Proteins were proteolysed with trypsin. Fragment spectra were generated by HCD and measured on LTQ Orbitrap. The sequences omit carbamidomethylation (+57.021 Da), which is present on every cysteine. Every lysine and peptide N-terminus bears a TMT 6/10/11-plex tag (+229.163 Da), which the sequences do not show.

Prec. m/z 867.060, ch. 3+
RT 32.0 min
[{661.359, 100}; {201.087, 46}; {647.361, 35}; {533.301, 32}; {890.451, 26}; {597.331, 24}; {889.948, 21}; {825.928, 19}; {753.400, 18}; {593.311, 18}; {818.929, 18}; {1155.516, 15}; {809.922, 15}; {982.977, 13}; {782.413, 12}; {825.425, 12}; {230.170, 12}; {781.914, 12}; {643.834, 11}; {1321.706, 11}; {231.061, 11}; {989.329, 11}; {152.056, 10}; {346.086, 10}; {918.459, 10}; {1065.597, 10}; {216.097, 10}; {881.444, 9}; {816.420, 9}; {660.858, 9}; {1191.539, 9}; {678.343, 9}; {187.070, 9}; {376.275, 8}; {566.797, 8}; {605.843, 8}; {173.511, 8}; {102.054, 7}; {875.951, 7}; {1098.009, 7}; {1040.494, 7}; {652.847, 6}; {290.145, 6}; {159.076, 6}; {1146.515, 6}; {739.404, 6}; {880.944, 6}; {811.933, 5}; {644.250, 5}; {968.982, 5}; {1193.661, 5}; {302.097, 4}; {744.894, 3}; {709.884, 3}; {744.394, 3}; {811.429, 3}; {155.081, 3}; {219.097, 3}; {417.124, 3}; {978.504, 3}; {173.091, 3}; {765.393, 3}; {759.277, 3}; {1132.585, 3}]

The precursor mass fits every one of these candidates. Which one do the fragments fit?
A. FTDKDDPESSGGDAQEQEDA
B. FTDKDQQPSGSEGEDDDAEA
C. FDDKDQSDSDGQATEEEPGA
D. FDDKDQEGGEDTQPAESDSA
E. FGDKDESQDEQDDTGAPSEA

B
The counts of b and y ions that match are 3 for A, 18 for B, 0 for C, 0 for D and 1 for E.

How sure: confident
Marked peaks:
219.097,y2
593.311,b3
1065.597,b5
533.301,b5(2+)
1193.661,b6
597.331,b6(2+)
1321.706,b7
661.359,b7(2+)
709.884,b8(2+)
753.400,b9(2+)
781.914,b10(2+)
825.425,b11(2+)
889.948,b12(2+)
918.459,b13(2+)
982.977,b14(2+)
1040.494,b15(2+)
1098.009,b16(2+)
1155.516,b17(2+)
201.087,y2-18
652.847,b7-17(2+)
744.394,b9-18(2+)
744.894,b9-17(2+)
816.420,b11-18(2+)
880.944,b12-18(2+)
881.444,b12-17(2+)
1146.515,b17-18(2+)
159.076,int EG-28
187.070,int EG
231.061,int DD
302.097,int GED
346.086,int DDD
417.124,int GEDD
102.054,imm. E
230.170,tag ion
782.413,b10(2+) M+1
825.928,b11(2+) M+1
890.451,b12(2+) M+1